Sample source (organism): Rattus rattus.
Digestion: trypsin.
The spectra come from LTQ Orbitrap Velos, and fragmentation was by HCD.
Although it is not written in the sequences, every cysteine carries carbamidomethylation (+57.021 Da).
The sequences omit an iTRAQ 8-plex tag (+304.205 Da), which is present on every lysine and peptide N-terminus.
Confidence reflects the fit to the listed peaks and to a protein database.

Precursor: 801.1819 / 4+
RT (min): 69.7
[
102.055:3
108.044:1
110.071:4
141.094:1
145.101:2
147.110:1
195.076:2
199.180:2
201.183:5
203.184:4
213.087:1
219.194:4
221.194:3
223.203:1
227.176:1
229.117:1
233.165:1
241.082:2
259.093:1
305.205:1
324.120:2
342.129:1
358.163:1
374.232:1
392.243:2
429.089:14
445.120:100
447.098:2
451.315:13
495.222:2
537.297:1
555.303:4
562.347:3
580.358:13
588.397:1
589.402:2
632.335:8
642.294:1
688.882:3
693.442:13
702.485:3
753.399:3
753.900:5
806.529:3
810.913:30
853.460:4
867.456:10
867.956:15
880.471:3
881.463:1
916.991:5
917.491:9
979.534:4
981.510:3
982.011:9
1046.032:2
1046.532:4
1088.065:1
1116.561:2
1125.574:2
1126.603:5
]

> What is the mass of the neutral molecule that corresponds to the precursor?
A neutral mass of 3200.698 Da follows from (m/z − 1.00728) × 4.

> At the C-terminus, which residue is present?
K, lysine.

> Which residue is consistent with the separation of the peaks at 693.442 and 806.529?
The difference is 113.087, which corresponds to leucine or isoleucine (L/I), residue mass 113.084.

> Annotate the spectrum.
102.055  Imm-E
110.071  Imm-H
358.163  int(LED)
392.243  b1
451.315  y1
495.222  int(HLED)
537.297  b2-H2O
555.303  b2
562.347  y2-H2O
580.358  y2
632.335  b8++
688.882  b9++
693.442  y3
753.399  b10++
753.900  b10++ isotope
806.529  y4
810.913  b11++
867.456  b12++
867.956  b12++ isotope
880.471  b5
881.463  b5 isotope
916.991  b13++
917.491  b13++ isotope
979.534  b6
981.510  b14++
1046.032  b15++
1046.532  b15++ isotope
1126.603  b7

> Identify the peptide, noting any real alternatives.
SYPVEVFHLEDIVEETGFILEK [high]

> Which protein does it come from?
ATP-dependent RNA helicase DHX29 (Dhx29, D3ZHW0, Rattus norvegicus), residues 758 to 779.

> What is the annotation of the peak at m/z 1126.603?
m/z 1126.603 is identified as b7, representing the first 7 residues (SYPVEVF), charge 1+.

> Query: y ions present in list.
y1, y2, y3 and y4.

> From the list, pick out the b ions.
b1, b2, b5, b6, b7, b8, b9, b10, b11, b12, b13, b14 and b15.